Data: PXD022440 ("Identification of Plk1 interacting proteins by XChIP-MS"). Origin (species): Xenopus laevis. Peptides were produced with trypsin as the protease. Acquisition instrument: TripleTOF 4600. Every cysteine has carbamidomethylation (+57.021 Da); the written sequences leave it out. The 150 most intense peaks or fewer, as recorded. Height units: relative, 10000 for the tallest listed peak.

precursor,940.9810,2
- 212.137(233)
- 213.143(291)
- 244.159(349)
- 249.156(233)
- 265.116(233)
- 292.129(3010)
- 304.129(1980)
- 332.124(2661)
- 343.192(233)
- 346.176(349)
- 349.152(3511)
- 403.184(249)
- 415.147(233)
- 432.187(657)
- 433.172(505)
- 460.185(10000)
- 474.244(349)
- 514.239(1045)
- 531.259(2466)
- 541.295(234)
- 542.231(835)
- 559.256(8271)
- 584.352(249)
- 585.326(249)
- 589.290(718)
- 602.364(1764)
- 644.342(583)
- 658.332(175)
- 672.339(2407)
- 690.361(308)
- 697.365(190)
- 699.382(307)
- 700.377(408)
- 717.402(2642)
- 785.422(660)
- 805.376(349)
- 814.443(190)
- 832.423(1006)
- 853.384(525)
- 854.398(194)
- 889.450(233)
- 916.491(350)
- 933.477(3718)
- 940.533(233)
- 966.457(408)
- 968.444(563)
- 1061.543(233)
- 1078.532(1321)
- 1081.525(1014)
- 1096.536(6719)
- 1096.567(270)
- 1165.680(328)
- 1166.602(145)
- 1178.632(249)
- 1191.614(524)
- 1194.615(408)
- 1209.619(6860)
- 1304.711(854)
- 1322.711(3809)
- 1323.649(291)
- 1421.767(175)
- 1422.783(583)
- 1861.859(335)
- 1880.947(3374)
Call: [-17.0265]-QGYQVILYTDDTTRPK [near certain, 99%]
Monoisotopic mass: 1879.9316 Da | Precursor error: +8.4 ppm | Intensity explained: 84% | Bond coverage: 9 of 15 | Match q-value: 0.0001
Identified fragments: 292.129 internal YQ, 304.129 a3, 332.124 b3, 349.152 internal GYQ, 432.187 a4, 460.185 b4, 531.259 a5, 542.231 b5-NH3, 559.256 b5, 584.352 y5-H2O, 602.364 y5, 644.342 a6, 672.339 b6, 699.382 y6-H2O, 700.377 y6-NH3, 717.402 y6, 785.422 b7, 832.423 y7, 933.477 y8, 1078.532 y9-H2O, 1096.536 y9, 1191.614 y10-H2O, 1209.619 y10, 1304.711 y11-H2O, 1322.711 y11, 1421.767 y12, 1880.947 precursor